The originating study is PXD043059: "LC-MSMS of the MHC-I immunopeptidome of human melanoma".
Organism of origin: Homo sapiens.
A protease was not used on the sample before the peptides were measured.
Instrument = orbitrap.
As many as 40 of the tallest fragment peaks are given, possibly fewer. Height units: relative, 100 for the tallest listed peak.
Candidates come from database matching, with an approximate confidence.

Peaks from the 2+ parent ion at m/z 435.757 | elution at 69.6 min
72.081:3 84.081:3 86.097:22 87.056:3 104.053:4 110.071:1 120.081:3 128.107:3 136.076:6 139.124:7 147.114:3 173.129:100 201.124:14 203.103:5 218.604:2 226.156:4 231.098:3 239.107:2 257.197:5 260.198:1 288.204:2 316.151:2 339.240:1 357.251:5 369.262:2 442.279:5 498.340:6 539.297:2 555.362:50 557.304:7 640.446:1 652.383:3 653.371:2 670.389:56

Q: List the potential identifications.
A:
1. SIDGPIRL (confidence 0.99)

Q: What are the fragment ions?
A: {"86.097": "imm L/I", "173.129": "a2", "201.124": "b2", "288.204": "y2", "316.151": "b3", "498.340": "y4", "555.362": "y5", "652.383": "y6-H2O", "670.389": "y6"}